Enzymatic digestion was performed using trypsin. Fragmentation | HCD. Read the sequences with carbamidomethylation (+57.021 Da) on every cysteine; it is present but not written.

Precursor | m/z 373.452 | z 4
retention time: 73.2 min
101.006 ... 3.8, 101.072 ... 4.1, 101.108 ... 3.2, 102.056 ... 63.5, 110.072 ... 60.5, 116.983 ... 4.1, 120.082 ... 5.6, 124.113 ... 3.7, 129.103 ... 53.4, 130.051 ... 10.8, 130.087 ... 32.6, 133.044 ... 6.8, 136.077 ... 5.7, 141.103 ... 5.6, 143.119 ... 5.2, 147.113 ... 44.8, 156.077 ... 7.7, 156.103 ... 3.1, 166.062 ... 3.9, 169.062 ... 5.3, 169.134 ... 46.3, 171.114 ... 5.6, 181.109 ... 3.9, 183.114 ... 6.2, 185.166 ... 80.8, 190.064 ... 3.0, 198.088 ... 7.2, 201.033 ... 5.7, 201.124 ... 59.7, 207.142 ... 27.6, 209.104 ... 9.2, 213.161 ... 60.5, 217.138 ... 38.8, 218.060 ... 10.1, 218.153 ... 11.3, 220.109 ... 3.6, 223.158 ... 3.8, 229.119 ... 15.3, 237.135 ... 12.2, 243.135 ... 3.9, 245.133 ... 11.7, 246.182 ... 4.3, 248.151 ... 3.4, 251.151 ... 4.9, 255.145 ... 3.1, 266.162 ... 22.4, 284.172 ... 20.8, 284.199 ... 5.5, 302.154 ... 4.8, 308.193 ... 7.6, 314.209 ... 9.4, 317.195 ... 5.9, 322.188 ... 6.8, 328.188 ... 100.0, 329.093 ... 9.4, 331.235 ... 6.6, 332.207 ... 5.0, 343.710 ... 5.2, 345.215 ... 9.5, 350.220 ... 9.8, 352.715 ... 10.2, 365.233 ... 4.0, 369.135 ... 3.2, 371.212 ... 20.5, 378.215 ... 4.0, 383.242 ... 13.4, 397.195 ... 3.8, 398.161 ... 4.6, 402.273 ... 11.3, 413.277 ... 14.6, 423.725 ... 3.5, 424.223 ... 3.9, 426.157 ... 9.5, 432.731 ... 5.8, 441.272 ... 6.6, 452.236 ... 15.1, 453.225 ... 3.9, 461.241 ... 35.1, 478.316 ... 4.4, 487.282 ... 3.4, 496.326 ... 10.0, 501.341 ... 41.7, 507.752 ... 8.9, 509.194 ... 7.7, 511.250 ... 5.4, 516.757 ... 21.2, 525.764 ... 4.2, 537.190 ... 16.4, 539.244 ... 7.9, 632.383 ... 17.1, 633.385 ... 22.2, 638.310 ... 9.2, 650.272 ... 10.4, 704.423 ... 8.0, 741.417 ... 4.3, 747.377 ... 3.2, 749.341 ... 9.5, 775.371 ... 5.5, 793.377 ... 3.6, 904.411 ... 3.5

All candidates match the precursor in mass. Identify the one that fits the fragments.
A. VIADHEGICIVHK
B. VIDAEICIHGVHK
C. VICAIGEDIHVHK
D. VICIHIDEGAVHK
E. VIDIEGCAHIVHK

E
The number of matched b and y ions is 6 for A, 5 for B, 6 for C, 4 for D and 14 for E.

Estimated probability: 0.99
Explained peaks: 147.113 -> y1, 284.172 -> y2, 383.242 -> y3, 496.326 -> y4, 633.385 -> y5, 317.195 -> y5²⁺, 704.423 -> y6, 352.715 -> y6²⁺, 432.731 -> y7²⁺, 461.241 -> y8²⁺, 525.764 -> y9²⁺, 213.161 -> b2, 328.188 -> b3, 441.272 -> b4, 129.103 -> y1-H2O, 130.087 -> y1-NH3, 266.162 -> y2-H2O, 365.233 -> y3-H2O, 478.316 -> y4-H2O, 516.757 -> y9-H2O²⁺, 185.166 -> a2, 413.277 -> a4, 322.188 -> internal AHI, 350.220 -> internal HIV, 369.135 -> internal CAH, 426.157 -> internal GCAH, 487.282 -> internal HIVH, 101.108 -> immonium K, 102.056 -> immonium E, 110.072 -> immonium H, 133.044 -> immonium C(cam)